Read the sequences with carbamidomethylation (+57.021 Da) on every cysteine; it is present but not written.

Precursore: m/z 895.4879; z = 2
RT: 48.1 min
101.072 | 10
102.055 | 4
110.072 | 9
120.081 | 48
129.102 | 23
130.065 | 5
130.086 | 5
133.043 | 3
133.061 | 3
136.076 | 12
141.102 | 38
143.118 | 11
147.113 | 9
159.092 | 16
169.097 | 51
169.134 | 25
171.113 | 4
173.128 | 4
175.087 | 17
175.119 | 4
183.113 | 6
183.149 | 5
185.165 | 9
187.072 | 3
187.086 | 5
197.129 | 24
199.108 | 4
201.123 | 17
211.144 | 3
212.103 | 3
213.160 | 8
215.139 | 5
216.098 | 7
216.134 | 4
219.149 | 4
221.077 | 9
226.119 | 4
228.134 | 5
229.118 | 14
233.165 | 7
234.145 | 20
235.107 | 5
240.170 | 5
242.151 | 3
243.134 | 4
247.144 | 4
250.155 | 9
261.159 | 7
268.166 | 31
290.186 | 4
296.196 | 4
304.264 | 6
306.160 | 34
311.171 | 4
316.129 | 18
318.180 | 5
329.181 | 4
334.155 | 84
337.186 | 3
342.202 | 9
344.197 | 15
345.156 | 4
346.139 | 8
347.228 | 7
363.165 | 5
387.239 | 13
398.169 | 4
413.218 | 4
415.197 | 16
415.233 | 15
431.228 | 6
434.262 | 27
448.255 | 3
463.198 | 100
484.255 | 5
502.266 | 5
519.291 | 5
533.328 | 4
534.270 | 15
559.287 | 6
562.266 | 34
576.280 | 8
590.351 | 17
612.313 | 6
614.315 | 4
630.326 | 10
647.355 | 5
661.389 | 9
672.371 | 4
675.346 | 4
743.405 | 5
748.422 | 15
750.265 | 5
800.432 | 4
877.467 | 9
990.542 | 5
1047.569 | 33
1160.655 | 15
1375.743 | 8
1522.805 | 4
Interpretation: APVFSQLGLESAGVSLSK
Match probability: 99%
Alternative assignments: none
Elemental formula: C80H132N20O26; Monoisotopic mass: 1788.9622 Da; Precursor error: -0.5 ppm; Bond coverage: 16 of 17; Residues whose order the peaks leave open: A1-P2
Assignments: 169.097 b2; 120.081 immonium F; 141.102 a2; 1047.569 y11; 268.166 b3; 434.262 y4; 129.102 y1-H2O; 234.145 y2; 590.351 y6; 748.422 y8; 415.233 b4; 344.197 internal PVF; 1160.655 y12; 387.239 a4; 101.072 immonium Q; 630.326 b6; 661.389 y7; 147.113 y1; 250.155 b3-H2O; 877.467 y9; 1375.743 y14; 347.228 y3; 216.098 internal SAG; 612.313 b6-H2O; 431.228 internal PVFS; 559.287 internal PVFSQ; 240.170 a3; 130.086 y1-NH3; 743.405 b7; 502.266 b5; 990.542 y10; 228.134 internal AGV; 363.165 internal FSQ; 484.255 b5-H2O; 216.134 y2-H2O; 672.371 internal PVFSQL; 1522.805 y15; 533.328 y5; 345.156 internal FSQ-H2O; 800.432 b8; 329.181 internal SQL; 311.171 internal SQL-H2O; 102.055 immonium E

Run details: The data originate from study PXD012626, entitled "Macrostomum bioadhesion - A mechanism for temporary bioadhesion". Sample from Macrostomum lignano. Sample conditions: strain: DV1. Enzyme used for proteolysis: trypsin. Fragmentation was carried out by HCD, with Q Exactive as the instrument.